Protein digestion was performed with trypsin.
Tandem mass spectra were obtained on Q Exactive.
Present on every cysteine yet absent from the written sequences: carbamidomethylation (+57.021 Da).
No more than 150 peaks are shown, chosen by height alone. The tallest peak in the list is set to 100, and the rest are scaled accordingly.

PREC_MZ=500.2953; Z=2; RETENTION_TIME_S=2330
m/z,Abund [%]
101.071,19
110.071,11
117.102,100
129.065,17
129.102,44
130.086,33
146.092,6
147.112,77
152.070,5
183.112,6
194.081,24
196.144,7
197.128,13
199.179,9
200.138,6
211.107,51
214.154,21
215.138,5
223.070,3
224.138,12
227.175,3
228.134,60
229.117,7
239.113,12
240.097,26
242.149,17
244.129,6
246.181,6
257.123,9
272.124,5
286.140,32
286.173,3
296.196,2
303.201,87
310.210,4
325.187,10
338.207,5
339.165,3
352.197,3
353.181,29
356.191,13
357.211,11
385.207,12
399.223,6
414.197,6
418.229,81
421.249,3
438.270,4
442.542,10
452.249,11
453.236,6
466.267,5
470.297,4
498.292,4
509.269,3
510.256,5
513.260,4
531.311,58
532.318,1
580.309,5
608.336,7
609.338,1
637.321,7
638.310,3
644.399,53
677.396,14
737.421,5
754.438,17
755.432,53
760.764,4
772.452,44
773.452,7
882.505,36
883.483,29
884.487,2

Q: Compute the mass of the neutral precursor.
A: Subtract 1.00728 from the m/z and multiply the result by 2: 998.576 Da.

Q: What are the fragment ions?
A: 147.11 = y_1 +K, 246.18 = y_2 +V, 303.20 = y_3 +G, 418.23 = y_4 +D, 531.31 = y_5 +I, 644.40 = y_6 +L, 772.45 = y_7 +Q, 228.13 = b_2 +VQ, 356.19 = b_3 +Q, 129.10 = y_1-18, 130.09 = y_1-17, 286.17 = y_3-17, 754.44 = y_7-18, 755.43 = y_7-17, 882.51 = y_8-18, 883.48 = y_8-17, 211.11 = b_2-17, 339.17 = b_3-17, 452.25 = b_4-17, 200.14 = a_2, 199.18 = int(LI-28), 214.15 = int(QL-28), 227.18 = int(LI), 229.12 = int(ID), 242.15 = int(QL), 257.12 = int(QQ), 272.12 = int(DGV), 286.14 = int(IDG), 385.21 = int(IDGV), 399.22 = int(LIDG), 101.07 = imm(Q), 532.32 = y_5 13C, 773.45 = y_7 13C, 884.49 = y_8-17 13C

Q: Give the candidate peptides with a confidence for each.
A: VQQLIDGVK [99%]